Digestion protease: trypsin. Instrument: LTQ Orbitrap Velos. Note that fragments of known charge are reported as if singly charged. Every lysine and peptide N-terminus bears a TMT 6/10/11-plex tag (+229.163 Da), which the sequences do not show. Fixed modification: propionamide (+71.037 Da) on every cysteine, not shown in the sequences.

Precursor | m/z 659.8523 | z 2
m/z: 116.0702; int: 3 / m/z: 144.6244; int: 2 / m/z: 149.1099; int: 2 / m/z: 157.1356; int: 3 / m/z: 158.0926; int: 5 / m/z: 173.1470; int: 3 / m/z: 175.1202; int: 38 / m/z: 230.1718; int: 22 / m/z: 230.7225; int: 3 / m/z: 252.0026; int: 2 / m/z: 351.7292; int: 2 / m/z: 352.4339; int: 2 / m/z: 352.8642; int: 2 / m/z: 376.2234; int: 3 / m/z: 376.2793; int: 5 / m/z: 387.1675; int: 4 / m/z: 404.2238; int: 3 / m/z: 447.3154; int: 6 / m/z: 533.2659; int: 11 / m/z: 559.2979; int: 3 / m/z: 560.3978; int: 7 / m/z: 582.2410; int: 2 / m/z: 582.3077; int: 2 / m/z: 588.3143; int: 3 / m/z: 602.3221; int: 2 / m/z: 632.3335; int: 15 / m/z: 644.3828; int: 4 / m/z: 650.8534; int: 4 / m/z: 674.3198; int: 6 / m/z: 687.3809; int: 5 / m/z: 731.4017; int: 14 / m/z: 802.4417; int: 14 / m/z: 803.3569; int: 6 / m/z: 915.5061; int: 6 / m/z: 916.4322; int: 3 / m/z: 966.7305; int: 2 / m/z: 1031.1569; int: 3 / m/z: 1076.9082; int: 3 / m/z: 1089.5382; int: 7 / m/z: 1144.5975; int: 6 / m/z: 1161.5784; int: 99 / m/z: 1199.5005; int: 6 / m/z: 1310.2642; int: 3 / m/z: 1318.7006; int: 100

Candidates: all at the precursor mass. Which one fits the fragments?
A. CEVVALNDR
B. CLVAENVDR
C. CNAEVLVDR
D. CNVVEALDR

A, which is CEVVALNDR. Matched b and y ions: 9 for A, 4 for B, 4 for C and 4 for D.

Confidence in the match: very high, 99%
Marked peaks:
mz,ion
175.1202,y1
230.1718,tag ion
632.3335,b3
802.4417,b5
731.4017,b4
533.2659,b2
915.5061,y8
1144.5975,b8
687.3809,y6
158.0926,y1-NH3
650.8534,precursor-H2O 2+
387.1675,y3-NH3
588.3143,y5
404.2238,b1
376.2234,a1